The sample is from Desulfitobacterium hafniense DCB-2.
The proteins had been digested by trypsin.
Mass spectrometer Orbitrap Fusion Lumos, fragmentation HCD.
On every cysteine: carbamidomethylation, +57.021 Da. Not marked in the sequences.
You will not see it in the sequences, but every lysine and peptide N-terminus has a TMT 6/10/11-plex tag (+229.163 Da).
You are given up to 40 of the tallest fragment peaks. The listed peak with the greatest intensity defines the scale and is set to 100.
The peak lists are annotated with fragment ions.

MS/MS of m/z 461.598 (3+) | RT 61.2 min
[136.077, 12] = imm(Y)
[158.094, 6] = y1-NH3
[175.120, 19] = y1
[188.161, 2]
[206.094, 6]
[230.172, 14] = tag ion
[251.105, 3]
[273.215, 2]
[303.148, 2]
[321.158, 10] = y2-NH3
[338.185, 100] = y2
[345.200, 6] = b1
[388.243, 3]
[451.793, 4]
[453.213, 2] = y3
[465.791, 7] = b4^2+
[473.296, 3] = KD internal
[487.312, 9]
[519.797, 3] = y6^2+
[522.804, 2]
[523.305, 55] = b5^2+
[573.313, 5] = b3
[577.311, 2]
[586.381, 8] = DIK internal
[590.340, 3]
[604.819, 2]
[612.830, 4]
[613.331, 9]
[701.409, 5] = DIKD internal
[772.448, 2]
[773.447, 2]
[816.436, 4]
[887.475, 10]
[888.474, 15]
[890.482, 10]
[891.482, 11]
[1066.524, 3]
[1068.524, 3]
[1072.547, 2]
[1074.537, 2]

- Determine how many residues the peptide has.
  It contains 7 residues.

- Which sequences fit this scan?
  DDIKDYR
Posterior probability: 98%